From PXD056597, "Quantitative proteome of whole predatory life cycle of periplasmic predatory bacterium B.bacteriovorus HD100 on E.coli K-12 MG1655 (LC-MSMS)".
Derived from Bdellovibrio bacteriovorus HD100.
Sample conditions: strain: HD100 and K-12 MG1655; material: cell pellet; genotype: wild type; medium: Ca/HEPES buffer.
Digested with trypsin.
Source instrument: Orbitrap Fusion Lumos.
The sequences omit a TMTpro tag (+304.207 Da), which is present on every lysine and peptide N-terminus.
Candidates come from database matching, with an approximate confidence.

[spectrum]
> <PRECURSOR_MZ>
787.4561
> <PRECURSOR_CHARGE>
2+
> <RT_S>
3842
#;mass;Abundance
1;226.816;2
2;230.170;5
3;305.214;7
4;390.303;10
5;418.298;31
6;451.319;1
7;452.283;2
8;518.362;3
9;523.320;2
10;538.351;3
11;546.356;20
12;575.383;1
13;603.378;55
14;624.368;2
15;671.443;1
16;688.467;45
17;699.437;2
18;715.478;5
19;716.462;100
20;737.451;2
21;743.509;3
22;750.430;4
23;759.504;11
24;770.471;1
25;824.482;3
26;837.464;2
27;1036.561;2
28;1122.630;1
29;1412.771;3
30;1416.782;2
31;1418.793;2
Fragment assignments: 451.319 = y1 | 538.351 = y2 | 750.430 = y4 | 837.464 = y5 | 1122.630 = y8 | 452.283 = b1 | 523.320 = b2 | 624.368 = b3 | 737.451 = b4 | 824.482 = b5 | 1036.561 = b7 | 305.214 = tag ion
Peptide: FATLSPDSK, 90%
Formula: C59[13C]14H118N12[15N]4O21 | Error: -2.0 ppm | Matched intensity: 9% | Species: Bdellovibrio bacteriovorus | Neutral mass: 1572.898 Da